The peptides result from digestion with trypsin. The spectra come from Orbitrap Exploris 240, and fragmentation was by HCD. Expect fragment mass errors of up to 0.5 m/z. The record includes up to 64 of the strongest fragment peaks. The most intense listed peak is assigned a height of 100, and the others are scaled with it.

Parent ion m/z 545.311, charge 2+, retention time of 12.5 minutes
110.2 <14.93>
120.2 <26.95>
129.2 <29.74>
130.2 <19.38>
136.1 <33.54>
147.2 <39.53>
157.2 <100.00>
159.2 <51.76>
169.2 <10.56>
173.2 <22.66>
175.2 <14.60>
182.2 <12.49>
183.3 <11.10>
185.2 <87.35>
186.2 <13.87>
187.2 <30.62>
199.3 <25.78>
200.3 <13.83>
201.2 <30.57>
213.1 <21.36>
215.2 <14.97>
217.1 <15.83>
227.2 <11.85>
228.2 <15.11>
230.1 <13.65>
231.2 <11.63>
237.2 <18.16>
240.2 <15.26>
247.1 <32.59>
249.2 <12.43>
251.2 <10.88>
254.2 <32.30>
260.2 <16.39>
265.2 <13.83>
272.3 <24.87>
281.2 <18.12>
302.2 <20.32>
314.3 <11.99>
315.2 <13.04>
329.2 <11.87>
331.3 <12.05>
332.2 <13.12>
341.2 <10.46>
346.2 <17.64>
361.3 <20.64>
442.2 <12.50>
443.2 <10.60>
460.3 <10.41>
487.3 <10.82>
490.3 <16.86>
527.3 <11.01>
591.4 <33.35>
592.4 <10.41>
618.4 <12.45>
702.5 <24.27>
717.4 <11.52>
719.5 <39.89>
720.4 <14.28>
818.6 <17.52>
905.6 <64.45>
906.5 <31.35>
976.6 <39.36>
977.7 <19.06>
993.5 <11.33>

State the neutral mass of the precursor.
The expression (m/z − 1.00728) × 2 evaluates to 1088.607 Da.

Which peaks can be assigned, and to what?
147.2  y1
260.2  y2
361.3  y3
490.3  y4
591.4  y5
719.5  y6
818.6  y7
905.6  y8
976.6  y9
185.2  b2
272.3  b3
129.2  y1-H2O
702.5  y6-NH3
254.2  b3-H2O
157.2  a2
592.4  y5 isotope
720.4  y6 isotope
906.5  y8 isotope
977.7  y9 isotope

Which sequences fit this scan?
1. IASVQTETIK - very high, 99%

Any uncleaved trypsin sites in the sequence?
Count: 0.